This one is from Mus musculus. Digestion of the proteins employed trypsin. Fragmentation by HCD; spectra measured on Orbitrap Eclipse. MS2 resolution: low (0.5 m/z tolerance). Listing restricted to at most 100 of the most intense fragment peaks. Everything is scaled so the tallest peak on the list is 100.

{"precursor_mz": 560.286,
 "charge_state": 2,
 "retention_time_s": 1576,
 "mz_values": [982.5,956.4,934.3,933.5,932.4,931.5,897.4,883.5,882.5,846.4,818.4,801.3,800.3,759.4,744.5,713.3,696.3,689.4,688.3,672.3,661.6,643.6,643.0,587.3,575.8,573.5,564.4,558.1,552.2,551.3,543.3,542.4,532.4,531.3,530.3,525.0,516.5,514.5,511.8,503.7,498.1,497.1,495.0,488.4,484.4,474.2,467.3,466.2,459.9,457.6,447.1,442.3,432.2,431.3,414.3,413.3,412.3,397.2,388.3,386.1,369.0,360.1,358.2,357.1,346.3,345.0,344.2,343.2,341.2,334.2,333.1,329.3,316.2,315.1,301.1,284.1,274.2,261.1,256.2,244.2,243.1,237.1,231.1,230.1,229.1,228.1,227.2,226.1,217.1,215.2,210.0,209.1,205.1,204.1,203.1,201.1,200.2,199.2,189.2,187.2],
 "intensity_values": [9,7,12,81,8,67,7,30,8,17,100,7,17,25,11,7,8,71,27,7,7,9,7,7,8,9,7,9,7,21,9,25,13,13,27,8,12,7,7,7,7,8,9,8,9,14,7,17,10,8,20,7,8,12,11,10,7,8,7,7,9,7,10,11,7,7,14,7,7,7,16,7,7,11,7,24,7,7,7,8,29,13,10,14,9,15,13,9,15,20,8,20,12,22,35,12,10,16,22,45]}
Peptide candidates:
  SVSSADVEVAR (confidence 99%)
Modified residues: none
Elemental formula: C45H78N14O19
Calculated mass: 1118.5568 Da
Explained intensity: 19%
Organism: Mus musculus
Neutral mass: 1118.557 Da
Peak identities:
| m/z | ion |
|---|---|
| 187.2 | b2 |
| 228.1 | y2-18 |
| 256.2 | b3-18 |
| 274.2 | b3 |
| 333.1 | a4 |
| 343.2 | b4-18 |
| 474.2 | y4 |
| 551.3 | p-18(2+) |
| 688.3 | y6 |
| 759.4 | y7 |
| 846.4 | y8 |
| 933.5 | y9 |